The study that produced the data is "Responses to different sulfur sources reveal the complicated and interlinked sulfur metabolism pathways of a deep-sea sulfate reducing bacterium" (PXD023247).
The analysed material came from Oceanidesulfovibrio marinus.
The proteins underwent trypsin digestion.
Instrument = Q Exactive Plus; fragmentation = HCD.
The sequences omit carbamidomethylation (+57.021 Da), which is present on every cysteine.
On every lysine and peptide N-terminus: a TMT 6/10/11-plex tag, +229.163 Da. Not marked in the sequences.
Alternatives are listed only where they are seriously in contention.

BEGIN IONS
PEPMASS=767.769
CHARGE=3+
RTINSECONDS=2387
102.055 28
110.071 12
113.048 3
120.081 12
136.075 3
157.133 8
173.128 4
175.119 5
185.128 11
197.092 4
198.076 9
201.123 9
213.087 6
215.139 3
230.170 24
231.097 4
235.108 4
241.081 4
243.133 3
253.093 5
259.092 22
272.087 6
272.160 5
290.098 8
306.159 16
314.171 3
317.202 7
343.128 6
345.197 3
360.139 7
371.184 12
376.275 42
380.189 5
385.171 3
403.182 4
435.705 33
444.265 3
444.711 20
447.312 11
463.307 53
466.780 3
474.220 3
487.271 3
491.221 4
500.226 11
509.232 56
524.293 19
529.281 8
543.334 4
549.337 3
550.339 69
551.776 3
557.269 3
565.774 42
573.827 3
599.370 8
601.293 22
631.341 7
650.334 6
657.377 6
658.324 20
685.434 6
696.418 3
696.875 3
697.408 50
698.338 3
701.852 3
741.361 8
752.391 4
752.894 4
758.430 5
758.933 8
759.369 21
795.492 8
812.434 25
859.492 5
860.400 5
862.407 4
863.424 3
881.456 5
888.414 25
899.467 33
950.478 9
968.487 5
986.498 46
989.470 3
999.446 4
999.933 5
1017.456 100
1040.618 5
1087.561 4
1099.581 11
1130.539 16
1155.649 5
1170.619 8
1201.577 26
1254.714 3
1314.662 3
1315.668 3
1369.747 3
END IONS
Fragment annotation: y1 +R (175.119) | y7 (685.434) | y11 (1040.618) | y12 +D (1155.649) | y13 +V (1254.714) | y14 +D (1369.747) | b4 (599.370) | b5 +P (696.418) | b6 +V (795.492) | b7 2+ +H (466.780) | b8 2+ +D (524.293) | b9 2+ +V (573.827) | b10 2+ +D (631.341) | b13 2+ +GGQ (752.391) | Imm-H (110.071) | intact tag (230.170) | b13 2+ iso1 (752.894)
Proposed sequence: INAAPVHDVDGGQIGAVAVLR, favoured
Observed mass: 2300.285 Da